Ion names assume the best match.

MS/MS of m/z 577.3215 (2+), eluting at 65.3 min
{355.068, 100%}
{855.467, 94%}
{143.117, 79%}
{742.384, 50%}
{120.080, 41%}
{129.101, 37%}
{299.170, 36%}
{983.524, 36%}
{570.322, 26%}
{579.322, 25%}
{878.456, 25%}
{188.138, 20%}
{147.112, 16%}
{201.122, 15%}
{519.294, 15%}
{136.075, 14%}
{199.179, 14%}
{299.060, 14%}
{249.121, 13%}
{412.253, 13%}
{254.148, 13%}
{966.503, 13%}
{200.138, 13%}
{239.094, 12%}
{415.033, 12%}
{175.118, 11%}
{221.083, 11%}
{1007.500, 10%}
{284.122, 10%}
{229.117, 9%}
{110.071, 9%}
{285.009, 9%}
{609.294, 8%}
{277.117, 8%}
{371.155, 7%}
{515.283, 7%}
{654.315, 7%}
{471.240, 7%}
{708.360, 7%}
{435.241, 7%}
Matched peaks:
136.08 → immonium Y
143.12 → a1
175.12 → y1
299.17 → b2
412.25 → b3
579.32 → y5
742.38 → y6
855.47 → y7
966.50 → y8-NH3
983.52 → y8
Putative IDs: {"[+57.0215]-IQLYGAYLR": "fairly confident, 85%"}
Modifications: carbamidomethylation on the N-terminus | Molecular formula: C54H84N14O14 | Mass error: -0.6 ppm | Intensity explained: 43% | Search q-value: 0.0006 | Protein's organism: Homo sapiens | Neutral mass: 1152.628 Da | Order taken from the database: G5-L8

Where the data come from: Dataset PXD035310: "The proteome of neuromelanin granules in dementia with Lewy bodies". Sample: Homo sapiens. Exploratory study of the proteome of neuromelanin granules and the surrounding substantia nigra tissue, isolated by laser microdissection from post-mortem brains of dementia with Lewy bodies cases and healthy controls. Global label-free data-dependent proteomics was validated by targeted parallel reaction monitoring. The digestion used trypsin. Fragmentation was carried out by HCD, with Orbitrap Fusion Lumos as the instrument.